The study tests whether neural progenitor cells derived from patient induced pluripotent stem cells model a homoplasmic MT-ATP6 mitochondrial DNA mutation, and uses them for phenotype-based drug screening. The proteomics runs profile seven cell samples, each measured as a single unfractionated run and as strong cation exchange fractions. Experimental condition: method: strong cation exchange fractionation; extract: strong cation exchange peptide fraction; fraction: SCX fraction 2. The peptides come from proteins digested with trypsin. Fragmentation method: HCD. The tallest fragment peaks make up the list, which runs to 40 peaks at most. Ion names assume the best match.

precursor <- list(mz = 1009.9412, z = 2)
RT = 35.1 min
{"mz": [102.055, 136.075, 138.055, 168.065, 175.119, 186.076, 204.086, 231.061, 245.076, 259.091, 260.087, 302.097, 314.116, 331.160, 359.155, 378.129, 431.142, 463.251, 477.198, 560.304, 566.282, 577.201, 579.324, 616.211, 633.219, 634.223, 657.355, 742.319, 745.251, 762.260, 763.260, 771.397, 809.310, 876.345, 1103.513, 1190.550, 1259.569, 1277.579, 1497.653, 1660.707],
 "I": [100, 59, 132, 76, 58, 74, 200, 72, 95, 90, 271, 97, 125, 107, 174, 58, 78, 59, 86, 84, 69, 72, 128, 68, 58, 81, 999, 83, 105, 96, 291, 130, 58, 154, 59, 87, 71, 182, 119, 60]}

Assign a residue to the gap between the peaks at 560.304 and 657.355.
Difference 97.051, in line with proline (P) (residue mass 97.053).

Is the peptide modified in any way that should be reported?
Yes, carbamidomethylation on C10.

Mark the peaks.
463.251 y4 | 560.304 y5 +P | 657.355 y6 +P | 771.397 y7 +N | 1103.513 y10 +C(cam)TA | 1190.550 y11 +S | 1277.579 y12 +S | 1497.653 y14 +GY | 1660.707 y15 +Y | 260.087 b3 +SGD | 359.155 b4 +V | 1259.569 y12-H2O | 331.160 a4 | 136.075 Y immonium

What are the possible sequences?
SGDVYGYSSC(cam)TANPPSQTK
Est. probability: 0.99

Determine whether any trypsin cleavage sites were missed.
Count: 0.

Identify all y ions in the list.
y4, y5, y6, y7, y10, y11, y12, y14 and y15.

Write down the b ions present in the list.
b3 and b4.

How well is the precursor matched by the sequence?
The computed m/z is 1009.9416; the error is therefore -0.4 ppm.